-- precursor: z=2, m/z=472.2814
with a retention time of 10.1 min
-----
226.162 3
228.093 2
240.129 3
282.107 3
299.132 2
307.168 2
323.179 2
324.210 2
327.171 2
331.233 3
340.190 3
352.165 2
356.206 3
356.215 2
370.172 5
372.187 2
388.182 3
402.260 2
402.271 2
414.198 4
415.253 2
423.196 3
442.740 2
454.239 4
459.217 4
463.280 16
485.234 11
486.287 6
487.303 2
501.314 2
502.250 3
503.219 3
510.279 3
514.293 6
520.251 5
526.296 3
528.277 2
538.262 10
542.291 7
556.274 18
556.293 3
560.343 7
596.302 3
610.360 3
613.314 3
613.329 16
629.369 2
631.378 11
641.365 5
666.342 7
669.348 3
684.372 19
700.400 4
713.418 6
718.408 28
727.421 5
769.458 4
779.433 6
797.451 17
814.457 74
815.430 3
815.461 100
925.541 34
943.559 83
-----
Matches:
* KPSASAAAIK (prob. 99%)
Elemental formula: C41H74N12O13
Monoisotopic mass: 942.5498 Da
Mass error: -1.7 ppm
Share of listed intensity explained: 56%
Backbone bonds with an ion: 8 of 9
Protein match: NADH-quinone oxidoreductase chain L (nuoL, A0A0H3C8S0)
Labelled peaks: 307.168 b7++ | 331.233 y3 | 402.271 y4 | 414.198 internal PSASA | 463.280 p-H2O++ | 485.234 internal PSASAA | 542.291 b6 | 560.343 y6 | 596.302 b7-NH3 | 613.329 b7 | 631.378 y7 | 684.372 b8 | 700.400 y8-H2O | 718.408 y8 | 769.458 a9 | 779.433 b9-H2O | 797.451 b9 | 815.461 y9 | 943.559 p

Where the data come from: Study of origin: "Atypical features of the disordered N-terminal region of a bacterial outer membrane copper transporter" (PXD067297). Organism of origin: Caulobacter vibrioides NA1000. Caulobacter vibrioides strains with mutated or truncated PcoB (outer membrane copper transporter) and PcoA were compared by proteomics of periplasmic/outer membrane fractions. The study asks how the PcoB N-terminal domain affects PcoA and PcoB abundance and stability. Periplasmic/OM extraction with Zwittergent, FASP digestion with trypsin or trypsin/Glu-C, nanoElute C18 column, timsTOF Pro PASEF, Mascot search. Sample conditions: strain: NA1000; medium: PYE. Proteins were proteolysed with trypsin. The mass spectrometer used for acquisition was timsTOF Pro.